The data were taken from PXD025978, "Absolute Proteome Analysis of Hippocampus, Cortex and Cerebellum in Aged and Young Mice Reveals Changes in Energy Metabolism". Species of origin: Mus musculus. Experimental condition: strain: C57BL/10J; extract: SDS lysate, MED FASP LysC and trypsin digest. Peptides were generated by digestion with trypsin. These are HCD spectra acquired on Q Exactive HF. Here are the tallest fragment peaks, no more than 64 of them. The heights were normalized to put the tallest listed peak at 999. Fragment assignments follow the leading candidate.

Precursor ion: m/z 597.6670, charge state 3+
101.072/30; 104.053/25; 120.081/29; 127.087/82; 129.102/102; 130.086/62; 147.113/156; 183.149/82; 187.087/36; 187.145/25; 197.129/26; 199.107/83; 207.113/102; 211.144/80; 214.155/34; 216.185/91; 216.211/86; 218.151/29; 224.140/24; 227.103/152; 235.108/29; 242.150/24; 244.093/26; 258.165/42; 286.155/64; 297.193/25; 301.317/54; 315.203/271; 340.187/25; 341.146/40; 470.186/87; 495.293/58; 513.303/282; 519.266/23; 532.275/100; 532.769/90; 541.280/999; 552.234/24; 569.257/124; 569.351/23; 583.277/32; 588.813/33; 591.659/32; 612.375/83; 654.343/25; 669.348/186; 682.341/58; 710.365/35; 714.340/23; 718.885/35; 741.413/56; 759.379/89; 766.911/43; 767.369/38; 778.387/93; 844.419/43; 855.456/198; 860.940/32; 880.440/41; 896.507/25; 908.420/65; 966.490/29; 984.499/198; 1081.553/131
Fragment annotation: [(101.072, "a1"), (129.102, "y1-H2O"), (130.086, "y1-NH3"), (147.113, "y1"), (214.155, "a2"), (218.151, "y2"), (224.140, "b2-H2O"), (242.150, "b2"), (591.659, "prec-H2O+++"), (669.348, "y13++"), (710.365, "y14-NH3++"), (766.911, "y15-NH3++"), (896.507, "y9")]
Proposed sequence: QLIVPSEQGGALSRHAK
Match confidence: 0.90
Molecular formula: C77H131N25O24 | Theoretical neutral mass: 1789.9799 Da | Error: -0.4 ppm | Explained intensity: 15% | Bonds covered: 5 of 16 | From protein: AP-3 complex subunit beta-2 (Ap3b2, Q9JME5) | Position in protein: 584-600 | Organism: Mus musculus | Stretches of unproven order: Q1-L2, I3-V4, P5-Q8, G9-H15